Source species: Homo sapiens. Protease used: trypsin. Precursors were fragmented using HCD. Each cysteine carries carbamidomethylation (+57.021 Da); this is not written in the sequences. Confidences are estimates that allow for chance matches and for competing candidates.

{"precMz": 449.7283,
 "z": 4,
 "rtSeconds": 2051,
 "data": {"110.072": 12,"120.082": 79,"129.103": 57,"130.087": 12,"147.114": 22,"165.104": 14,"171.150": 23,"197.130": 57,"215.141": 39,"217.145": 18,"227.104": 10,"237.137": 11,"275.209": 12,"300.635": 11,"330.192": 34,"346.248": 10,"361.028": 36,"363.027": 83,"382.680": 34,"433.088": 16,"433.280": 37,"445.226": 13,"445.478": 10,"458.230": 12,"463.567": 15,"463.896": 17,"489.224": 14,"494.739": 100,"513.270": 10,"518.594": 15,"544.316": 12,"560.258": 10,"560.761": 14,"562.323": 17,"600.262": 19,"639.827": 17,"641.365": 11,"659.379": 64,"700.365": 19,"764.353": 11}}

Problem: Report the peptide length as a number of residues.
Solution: 15 residues in total.

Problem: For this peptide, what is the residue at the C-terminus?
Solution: Lysine, i.e. K.

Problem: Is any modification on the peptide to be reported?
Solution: The answer is no.

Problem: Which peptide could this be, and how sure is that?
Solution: ELFQHVHDMPESAKK
Est. probability: 0.99
Next best: none close

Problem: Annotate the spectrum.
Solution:
imm H 110.07
imm F 120.08
y1-18 129.10
y1-17 130.09
y1 147.11
a2 215.14
y4^2 217.15
internal PE 227.10
internal HV 237.14
y2 275.21
y6^2 330.19
y3 346.25
y4 433.28
precursor-18^4 445.23
precursor-17^4 445.48
internal HVHD 489.22
b8-18^2 494.74
internal PESAK 513.27
y13^3 518.59
y5-18 544.32
b9-18^2 560.26
b9-18^2 iso1 560.76
y5 562.32
y11^2 639.83
y6-18 641.37
y6 659.38

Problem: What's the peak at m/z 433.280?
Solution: mz=433.280; ion=y4; description=the last 4 residues (SAKK), charge 1+

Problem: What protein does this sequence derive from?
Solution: Rho GTPase-activating protein 19 (ARHGAP19, Q14CB8), residues 375 to 389.

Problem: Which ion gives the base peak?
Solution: m/z 494.739 is b8-18^2: the first 8 residues (ELFQHVHD), charge 2+ after loss of water.

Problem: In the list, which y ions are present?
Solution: y1, y2, y3, y4, y5, y6, y11 and y13.